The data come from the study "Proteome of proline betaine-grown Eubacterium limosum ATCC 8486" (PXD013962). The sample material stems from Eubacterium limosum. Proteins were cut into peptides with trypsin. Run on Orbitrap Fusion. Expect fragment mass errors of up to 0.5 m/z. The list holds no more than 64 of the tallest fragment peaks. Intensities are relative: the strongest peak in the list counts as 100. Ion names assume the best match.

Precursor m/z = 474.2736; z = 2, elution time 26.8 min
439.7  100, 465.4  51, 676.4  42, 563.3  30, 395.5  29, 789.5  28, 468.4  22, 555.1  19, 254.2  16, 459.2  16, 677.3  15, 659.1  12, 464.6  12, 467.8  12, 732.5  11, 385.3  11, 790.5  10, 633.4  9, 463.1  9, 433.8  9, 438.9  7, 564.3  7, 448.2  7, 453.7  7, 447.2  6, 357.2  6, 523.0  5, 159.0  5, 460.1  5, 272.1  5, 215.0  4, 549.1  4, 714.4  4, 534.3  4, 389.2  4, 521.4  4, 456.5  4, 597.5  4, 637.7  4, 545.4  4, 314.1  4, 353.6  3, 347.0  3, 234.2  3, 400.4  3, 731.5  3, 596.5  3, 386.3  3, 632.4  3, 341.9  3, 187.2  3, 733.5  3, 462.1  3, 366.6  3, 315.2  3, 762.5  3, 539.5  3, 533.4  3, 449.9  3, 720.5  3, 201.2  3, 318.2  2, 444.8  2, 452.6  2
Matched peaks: y2 +SK (234.2) | y5 +DTL (563.3) | y6 +I (676.4) | y7 +L (789.5) | y7^2+ (395.5) | b2 +AS (159.0) | b3 +L (272.1) | b4 +I (385.3) | b7 +DTL (714.4) | b3-H2O (254.2) | precursor-H2O^2+ (465.4) | b4 M+1 (386.3) | y5 M+1 (564.3) | y6 M+1 (677.3) | y7 M+1 (790.5)
Peptide: ASLIDTLSK (99%)
Mass error: -0.9 ppm
Bond coverage: 4 of 8
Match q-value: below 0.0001
Residues the ladder does not order: A1-S2, D5-L7, S8-K9